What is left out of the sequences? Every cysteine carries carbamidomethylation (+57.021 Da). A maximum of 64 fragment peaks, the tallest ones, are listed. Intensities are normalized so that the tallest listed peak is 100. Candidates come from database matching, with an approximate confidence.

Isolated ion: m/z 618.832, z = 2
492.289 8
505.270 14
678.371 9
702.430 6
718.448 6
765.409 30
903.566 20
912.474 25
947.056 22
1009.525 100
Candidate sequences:
  NIPFSWIFGR (confidence 99%)
PTMs: none; Calculated mass: 1235.6451 Da; Explained intensity: 77%; Backbone bonds with an ion: 5 of 9; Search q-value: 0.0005; Measured neutral mass: 1235.649 Da; Residues whose order the peaks leave open: N1-I2, I7-R10
Annotation:
492.289 8 y4
505.270 14 y8²⁺
678.371 9 y5
702.430 6 unassigned
718.448 6 unassigned
765.409 30 y6
903.566 20 unassigned
912.474 25 y7
947.056 22 unassigned
1009.525 100 y8

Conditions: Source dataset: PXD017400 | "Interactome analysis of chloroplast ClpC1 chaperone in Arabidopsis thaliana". The sample derives from Arabidopsis thaliana. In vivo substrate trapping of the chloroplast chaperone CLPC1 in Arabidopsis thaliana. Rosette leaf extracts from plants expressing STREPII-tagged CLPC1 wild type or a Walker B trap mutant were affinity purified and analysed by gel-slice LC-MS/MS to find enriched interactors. Recorded for this sample: material: rosette leaf, StrepTactin affinity eluate. Cleavage enzyme: trypsin. What were the spectra measured on? Q Exactive.